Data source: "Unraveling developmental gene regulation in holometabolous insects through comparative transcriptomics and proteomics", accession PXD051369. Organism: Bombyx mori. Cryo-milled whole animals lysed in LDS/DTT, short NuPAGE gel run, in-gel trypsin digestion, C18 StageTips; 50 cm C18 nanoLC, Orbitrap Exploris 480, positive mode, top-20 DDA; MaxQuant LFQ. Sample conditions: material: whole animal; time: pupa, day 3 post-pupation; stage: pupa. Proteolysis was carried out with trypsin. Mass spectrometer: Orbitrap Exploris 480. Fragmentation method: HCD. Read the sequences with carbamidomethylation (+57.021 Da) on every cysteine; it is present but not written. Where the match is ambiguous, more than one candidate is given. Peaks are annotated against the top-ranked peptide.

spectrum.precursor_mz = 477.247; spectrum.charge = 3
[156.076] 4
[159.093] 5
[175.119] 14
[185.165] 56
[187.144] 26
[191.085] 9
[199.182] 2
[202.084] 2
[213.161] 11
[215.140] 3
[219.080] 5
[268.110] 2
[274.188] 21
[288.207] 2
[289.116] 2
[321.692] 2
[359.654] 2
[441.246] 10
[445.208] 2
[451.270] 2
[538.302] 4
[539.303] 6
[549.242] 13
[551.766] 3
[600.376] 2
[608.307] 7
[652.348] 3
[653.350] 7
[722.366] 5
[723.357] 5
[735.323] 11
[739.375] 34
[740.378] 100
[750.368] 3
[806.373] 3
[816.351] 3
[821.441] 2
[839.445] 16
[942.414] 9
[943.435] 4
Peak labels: 175.119 y1 | 187.144 a2 | 215.140 b2 | 274.188 y2 | 321.692 y5++ | 551.766 y9++ | 608.307 y10++ | 739.375 y6-H2O | 740.378 y6-NH3
Interpretation: TIITDEDRPDVR
Match probability: 0.90
Modifications: none; Formula: C59H100N18O23; Backbone bonds with an ion: 5 of 11; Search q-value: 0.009; Neutral mass: 1428.719 Da